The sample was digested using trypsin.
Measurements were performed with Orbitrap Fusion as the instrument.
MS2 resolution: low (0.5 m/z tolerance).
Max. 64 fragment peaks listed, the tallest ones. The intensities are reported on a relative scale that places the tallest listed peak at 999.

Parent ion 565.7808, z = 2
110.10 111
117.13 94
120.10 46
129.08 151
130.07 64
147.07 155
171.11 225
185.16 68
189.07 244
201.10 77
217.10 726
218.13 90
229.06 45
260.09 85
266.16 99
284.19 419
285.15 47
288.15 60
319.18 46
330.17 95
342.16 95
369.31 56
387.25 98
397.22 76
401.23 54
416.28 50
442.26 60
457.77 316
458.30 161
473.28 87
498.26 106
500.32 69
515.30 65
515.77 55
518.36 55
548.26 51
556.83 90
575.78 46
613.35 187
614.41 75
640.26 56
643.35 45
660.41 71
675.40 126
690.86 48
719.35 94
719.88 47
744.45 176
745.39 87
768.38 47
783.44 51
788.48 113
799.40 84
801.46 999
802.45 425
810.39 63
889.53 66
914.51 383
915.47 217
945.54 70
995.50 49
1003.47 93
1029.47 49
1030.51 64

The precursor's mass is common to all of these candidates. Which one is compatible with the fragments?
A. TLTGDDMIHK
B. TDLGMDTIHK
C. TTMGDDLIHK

It's B: TDLGMDTIHK. b and y ions with a match: 7 for A, 16 for B and 5 for C.

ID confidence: very high
Peak annotations: 801.46 = y_7; 217.10 = b_2; 802.45 = y_7+i; 284.19 = y_2; 914.51 = y_8; 457.77 = y_8^2; 189.07 = a_2; 915.47 = y_8+i; 613.35 = y_5; 744.45 = y_6; 147.07 = y_1; 129.08 = y_1-18; 110.10 = imm H; 498.26 = y_4; 266.16 = y_2-18; 387.25 = b_4; 330.17 = b_3; 556.83 = p-18^2; 745.39 = y_6+i; 397.22 = y_3; 614.41 = y_5+i; 500.32 = b_5-18; 515.30 = y_9^2; 369.31 = b_4-18; 518.36 = b_5; 401.23 = y_7^2; 783.44 = y_7-18; 1029.47 = y_9